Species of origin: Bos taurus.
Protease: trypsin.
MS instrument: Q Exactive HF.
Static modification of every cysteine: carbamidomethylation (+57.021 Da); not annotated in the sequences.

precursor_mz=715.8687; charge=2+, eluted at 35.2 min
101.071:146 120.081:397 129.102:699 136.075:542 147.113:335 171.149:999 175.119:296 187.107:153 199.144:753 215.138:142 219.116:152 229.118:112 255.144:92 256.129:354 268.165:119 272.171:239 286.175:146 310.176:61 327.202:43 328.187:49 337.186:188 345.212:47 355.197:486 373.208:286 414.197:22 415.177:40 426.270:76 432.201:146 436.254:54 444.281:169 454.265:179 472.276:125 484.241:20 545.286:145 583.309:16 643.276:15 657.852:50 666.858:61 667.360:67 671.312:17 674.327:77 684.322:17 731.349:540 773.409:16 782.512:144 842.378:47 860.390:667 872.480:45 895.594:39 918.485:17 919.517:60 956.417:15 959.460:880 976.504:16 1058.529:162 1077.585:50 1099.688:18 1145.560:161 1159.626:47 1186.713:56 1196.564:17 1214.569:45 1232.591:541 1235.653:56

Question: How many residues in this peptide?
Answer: It has 13 residues.

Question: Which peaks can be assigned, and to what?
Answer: 171.149: a2, 175.119: y1, 187.107: internal-VS, 199.144: b2, 229.118: internal-VE, 255.144: y2-NH3, 268.165: b3-H2O, 272.171: y2, 286.175: b3, 310.176: internal-VVE-H2O, 328.187: internal-VVE, 345.212: a4, 355.197: b4-H2O, 373.208: b4, 415.177: y3-NH3, 432.201: y3, 444.281: a5, 454.265: b5-H2O, 472.276: b5, 545.286: y4, 674.327: y5, 731.349: y6, 842.378: y7-H2O, 860.390: y7, 959.460: y8, 1058.529: y9, 1145.560: y10, 1232.591: y11

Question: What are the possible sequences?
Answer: VVSSVVEGELCPR [secure, 99%]

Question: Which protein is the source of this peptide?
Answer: Short palate, lung and nasal epithelium carcinoma-associated protein 2B (SPLUNC2B, P79125), residues 196 to 208 (not unique: other genes encoding it, 1).

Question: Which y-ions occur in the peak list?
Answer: y1, y2, y3, y4, y5, y6, y7, y8, y9, y10 and y11.